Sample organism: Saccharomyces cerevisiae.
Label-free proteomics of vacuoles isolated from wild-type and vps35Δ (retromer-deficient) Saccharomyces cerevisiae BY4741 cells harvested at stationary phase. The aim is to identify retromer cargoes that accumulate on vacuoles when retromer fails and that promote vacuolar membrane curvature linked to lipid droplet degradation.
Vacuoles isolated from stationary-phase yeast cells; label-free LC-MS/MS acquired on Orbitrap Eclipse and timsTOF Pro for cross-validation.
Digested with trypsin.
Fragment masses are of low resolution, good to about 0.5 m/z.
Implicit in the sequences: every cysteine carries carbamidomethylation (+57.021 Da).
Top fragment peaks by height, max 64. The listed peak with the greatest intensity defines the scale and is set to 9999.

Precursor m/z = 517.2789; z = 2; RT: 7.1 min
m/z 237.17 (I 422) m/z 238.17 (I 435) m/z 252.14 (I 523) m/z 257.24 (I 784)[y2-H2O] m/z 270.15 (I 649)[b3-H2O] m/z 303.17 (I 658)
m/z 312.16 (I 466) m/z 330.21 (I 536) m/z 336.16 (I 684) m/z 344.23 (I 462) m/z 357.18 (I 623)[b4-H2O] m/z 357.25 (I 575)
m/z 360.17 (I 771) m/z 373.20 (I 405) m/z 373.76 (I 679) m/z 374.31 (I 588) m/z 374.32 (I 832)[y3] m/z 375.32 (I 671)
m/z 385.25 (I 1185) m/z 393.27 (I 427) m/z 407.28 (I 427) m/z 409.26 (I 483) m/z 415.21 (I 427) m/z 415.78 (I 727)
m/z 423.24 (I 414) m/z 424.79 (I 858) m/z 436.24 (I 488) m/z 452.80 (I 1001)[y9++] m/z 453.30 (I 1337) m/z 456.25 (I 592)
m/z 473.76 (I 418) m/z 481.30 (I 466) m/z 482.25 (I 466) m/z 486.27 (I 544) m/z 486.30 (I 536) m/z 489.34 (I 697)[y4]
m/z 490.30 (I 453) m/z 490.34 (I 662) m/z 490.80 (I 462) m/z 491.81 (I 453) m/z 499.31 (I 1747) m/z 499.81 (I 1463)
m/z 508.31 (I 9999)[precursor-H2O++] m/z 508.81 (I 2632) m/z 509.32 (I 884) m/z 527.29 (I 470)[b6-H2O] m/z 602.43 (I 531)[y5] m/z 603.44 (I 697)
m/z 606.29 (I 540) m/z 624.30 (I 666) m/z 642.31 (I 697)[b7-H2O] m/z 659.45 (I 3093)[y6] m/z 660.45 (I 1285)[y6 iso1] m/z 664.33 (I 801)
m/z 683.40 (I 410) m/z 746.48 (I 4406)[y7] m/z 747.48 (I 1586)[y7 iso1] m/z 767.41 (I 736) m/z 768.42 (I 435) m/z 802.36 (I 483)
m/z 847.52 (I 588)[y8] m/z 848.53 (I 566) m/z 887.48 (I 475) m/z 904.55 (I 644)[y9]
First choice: EGTSGIDVKK (0.99)
Modifications: none
Monoisotopic mass: 1032.5451 Da
Error: -1.8 ppm
Share of listed intensity explained: 46%
Backbone bonds with an ion: 7 of 9
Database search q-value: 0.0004
From protein: V-type proton ATPase subunit B (VMA2, P16140)